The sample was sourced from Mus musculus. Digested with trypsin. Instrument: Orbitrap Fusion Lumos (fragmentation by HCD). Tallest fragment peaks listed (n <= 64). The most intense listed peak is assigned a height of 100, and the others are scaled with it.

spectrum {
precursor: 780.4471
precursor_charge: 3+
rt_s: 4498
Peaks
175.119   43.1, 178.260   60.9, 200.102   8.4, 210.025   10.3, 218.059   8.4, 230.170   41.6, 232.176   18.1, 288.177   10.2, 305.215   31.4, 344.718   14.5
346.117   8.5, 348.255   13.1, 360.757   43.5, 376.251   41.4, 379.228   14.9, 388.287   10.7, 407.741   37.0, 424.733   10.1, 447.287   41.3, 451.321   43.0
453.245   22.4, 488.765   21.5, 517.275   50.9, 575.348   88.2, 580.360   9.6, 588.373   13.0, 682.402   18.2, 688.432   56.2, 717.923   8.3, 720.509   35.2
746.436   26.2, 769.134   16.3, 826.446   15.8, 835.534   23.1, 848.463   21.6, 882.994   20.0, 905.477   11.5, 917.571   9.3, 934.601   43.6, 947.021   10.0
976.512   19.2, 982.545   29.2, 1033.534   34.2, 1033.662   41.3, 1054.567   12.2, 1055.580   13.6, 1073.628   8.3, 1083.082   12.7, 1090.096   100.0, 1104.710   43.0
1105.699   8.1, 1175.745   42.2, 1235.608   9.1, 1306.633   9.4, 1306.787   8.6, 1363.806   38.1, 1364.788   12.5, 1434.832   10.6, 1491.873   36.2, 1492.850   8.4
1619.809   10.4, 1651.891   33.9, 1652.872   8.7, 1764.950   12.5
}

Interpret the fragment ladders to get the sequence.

The precursor at m/z 780.4471 with charge 3+ has a neutral mass of 2338.319 Da.

Here is the y series, read from the C-terminus and starting from water plus a proton (19.018):
y1 175.119: +156.101 = R
y3 720.509: +545.390 = a gap that fits K(+304.21) + L/I (order open)
y4 835.534: +115.025 = D
y5 934.601: +99.067 = V
y6 1033.662: +99.061 = V
y7 1104.710: +71.048 = A
y8 1175.745: +71.035 = A
y9 1306.787: +131.042 = M
y10 1363.806: +57.019 = G
y11 1434.832: +71.026 = A
y12 1491.873: +57.041 = G
y13 1651.891: +160.018 = C(+57.02)
From the last y ion to the whole peptide (MH+): 687.44 = residues not identified by this step

The b-ion series, read from the N-terminus, with a start of 1.007 (one proton):
b1 376.251: +375.244 = A with the terminal +304.21
b2 447.287: +71.036 = A
b3 575.348: +128.061 = Q
b4 688.432: +113.084 = L/I
b5 848.463: +160.031 = C(+57.02)
b6 905.477: +57.014 = G
b7 976.512: +71.035 = A
b8 1033.534: +57.022 = G
b10 1235.608: +202.074 = a gap that fits A + M, or D + S (order open)
b11 1306.633: +71.025 = A
b(n) 1619.809: +313.176 = residues not identified by this step
What remains between the final b ion and the whole peptide (MH+, less water)? 701.51 = residues not identified by this step

Partial sequence: [TMTpro]-AAQLC[Carbamidomethyl]GAGMAAVVD[gap 545.390]R. I and L are not distinguished.

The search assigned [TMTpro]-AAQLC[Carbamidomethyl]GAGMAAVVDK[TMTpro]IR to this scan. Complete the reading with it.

- K[TMTpro]I: calculated 545.386, observed 545.390
Calculated mass 2338.311 Da; observed 2338.319 Da.

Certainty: confident, 99%
Annotation:
175.119 y1
200.102 int. AQ
218.059 int. C[Carbamidomethyl]G
305.215 intact tag
346.117 int. C[Carbamidomethyl]GAG
348.255 a1
360.757 y3²⁺
376.251 b1
447.287 b2
575.348 b3
588.373 y8²⁺
682.402 y10²⁺
688.432 b4
717.923 y11²⁺
720.509 y3
746.436 y12²⁺
826.446 y13²⁺
835.534 y4
848.463 b5
882.994 y14²⁺
905.477 b6
917.571 y5-NH3
934.601 y5
947.021 y15²⁺
976.512 b7
982.545 y16²⁺
1033.534 b8
1033.662 y6
1104.710 y7
1175.745 y8
1235.608 b10
1306.633 b11
1306.787 y9
1363.806 y10
1434.832 y11
1491.873 y12
1619.809 b14
1651.891 y13
1764.950 y14